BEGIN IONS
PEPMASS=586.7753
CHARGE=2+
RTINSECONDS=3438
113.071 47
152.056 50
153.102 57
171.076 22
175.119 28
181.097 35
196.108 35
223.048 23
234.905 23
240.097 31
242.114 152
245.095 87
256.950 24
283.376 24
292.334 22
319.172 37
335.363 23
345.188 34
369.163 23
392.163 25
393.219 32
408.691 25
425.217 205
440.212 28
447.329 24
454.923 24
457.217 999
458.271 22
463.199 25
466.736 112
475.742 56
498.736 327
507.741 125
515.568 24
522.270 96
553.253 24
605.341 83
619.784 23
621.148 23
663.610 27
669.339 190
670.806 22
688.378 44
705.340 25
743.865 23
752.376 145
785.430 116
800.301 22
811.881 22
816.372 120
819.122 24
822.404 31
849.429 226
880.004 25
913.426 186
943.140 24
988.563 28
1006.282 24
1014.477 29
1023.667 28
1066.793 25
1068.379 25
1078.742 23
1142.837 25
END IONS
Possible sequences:
  ASTPM(ox)FLM(ox)SR 99%
Precursor error: -0.4 ppm
Explained intensity: 70%
Cleavages seen: 6 of 9
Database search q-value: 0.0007
Organism: Chlamydomonas reinhardtii
Assignments:
* 175.12 = y(1)
* 242.11 = b(3)-H2O
* 245.10 = PM(ox) internal
* 345.19 = y(3)-CH4SO
* 392.16 = y(3)-NH3
* 408.69 = y(6)^2
* 425.22 = y(7)-CH4SO^2
* 440.21 = b(5)-CH4SO
* 457.22 = y(7)^2
* 458.27 = y(4)-CH4SO
* 475.74 = y(8)-CH4SO^2
* 498.74 = y(8)-H2O^2
* 507.74 = y(8)^2
* 522.27 = y(4)
* 605.34 = y(5)-CH4SO
* 669.34 = y(5)
* 752.38 = y(6)-CH4SO
* 816.37 = y(6)
* 849.43 = y(7)-CH4SO
* 913.43 = y(7)
* 1014.48 = y(8)

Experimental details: Species of origin: Chlamydomonas reinhardtii. Peptides were generated by digestion with trypsin. What were the spectra measured on? Orbitrap Fusion.